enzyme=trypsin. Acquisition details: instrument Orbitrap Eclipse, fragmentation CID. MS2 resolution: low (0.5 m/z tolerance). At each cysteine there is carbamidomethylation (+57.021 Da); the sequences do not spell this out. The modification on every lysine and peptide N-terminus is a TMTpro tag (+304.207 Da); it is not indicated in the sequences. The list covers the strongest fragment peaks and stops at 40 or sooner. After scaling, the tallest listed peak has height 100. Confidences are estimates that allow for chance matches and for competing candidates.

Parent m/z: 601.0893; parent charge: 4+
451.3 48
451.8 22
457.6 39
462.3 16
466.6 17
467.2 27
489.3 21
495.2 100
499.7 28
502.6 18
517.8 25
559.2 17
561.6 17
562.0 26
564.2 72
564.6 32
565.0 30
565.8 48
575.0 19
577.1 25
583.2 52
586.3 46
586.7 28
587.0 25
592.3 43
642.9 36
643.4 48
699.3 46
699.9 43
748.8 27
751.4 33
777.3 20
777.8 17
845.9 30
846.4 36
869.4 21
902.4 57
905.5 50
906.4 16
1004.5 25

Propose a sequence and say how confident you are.
IADDGEVLLHGEHLFK
Probability correct: 0.99

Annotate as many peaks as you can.
451.3 is y1 +K, 517.8 is y6 2+, 642.9 is y8 2+ +LH, 699.3 is y9 2+ +L, 748.8 is y10 2+ +V, 499.7 is y10 3+, 562.0 is y12 3+ +GE, 489.3 is b2 +IA, 905.5 is b6, 1004.5 is b7 +V, 777.3 is b12 2+, 846.4 is b13 2+ +H, 564.6 is b13 3+, 902.4 is b14 2+ +L, 586.3 is y7 2+ or b3-H2O, 906.4 is b6 isotope

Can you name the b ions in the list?
b2, b6, b7, b12, b13 and b14.

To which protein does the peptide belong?
Acyl-CoA synthetase (KY5_2116, A0A291Q6R7), residues 407 to 422.

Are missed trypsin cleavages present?
Count: 0.